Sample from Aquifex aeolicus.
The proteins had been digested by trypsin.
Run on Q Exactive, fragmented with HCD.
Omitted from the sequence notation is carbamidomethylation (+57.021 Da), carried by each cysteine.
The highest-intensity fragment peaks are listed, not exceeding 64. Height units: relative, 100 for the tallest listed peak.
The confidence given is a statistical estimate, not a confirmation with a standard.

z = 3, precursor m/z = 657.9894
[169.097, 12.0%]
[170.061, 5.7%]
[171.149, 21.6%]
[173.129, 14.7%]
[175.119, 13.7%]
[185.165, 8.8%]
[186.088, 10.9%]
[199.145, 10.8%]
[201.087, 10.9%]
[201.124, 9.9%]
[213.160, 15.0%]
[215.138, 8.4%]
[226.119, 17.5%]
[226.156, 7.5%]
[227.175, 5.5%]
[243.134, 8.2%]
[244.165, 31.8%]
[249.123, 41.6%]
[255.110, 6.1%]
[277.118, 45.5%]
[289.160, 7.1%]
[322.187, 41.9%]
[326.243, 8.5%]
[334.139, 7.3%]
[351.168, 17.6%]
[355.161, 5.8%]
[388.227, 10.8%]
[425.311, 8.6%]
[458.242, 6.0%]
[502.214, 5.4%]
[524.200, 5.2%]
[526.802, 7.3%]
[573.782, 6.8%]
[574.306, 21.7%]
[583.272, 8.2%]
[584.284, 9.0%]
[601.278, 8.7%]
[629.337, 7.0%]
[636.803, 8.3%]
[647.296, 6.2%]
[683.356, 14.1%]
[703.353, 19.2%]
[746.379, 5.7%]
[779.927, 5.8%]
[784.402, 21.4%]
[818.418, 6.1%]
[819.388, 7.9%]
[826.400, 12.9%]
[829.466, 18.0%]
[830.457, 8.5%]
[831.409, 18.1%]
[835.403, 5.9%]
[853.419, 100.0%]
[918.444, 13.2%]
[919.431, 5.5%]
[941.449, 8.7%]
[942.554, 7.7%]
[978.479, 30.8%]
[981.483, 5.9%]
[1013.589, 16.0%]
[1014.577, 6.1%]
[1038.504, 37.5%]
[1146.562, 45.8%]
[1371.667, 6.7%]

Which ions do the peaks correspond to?
y1 (175.119), y2 (289.160), y3 (388.227), y4 (574.306), y5 (703.353), y6 (831.409), y7 (978.479), y9 (1146.562), y9^2 (573.782), y11 (1371.667), b2 (199.145), b6 (601.278), b8 (826.400), b6-18 (583.272), a2 (171.149), internal-EPQ (355.161)

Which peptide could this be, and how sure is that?
1) VVDGTEPQPAFQEWVNR (99%)